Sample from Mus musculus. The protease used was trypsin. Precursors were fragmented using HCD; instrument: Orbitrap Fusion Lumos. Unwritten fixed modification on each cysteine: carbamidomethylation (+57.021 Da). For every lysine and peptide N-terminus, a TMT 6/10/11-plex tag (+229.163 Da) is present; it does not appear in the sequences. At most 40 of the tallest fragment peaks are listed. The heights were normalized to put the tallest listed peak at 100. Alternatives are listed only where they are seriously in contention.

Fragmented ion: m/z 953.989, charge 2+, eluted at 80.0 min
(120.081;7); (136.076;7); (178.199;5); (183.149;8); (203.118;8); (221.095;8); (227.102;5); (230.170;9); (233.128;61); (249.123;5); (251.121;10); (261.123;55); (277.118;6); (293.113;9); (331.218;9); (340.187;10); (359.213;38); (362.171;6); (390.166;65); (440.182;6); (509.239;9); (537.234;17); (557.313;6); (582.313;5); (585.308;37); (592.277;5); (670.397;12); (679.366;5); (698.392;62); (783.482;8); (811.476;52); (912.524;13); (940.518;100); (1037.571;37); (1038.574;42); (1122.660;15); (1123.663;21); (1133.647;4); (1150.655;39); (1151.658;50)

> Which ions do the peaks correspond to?
221.095 → y2 +MA
359.213 → b1 +E
585.308 → b3 +PE
698.392 → b4 +L
811.476 → b5 +L
940.518 → b6 +E
1037.571 → b7 +P
1150.655 → b8 +I
331.218 → a1
557.313 → a3
670.397 → a4
783.482 → a5
912.524 → a6
1122.660 → a8
227.102 → int(PE)
233.128 → int(PY-CO)
249.123 → int(EF-CO)
261.123 → int(PY)
277.118 → int(EF)
293.113 → int(YE)
340.187 → int(PEL)
390.166 → int(PYE)
440.182 → int(YEF)
537.234 → int(PYEF)
582.313 → int(PELLE)
679.366 → int(PELLEP)
120.081 → imm. F
136.076 → imm. Y
230.170 → cleaved tag
1038.574 → b7 M+1
1151.658 → b8 M+1

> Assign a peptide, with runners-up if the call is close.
{"EPELLEPIPYEFMA": "confident"}

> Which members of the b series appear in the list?
b1, b3, b4, b5, b6, b7 and b8.

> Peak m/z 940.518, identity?
At m/z 940.518 the ion is b6, which denotes the first 6 residues (EPELLE), charge 1+.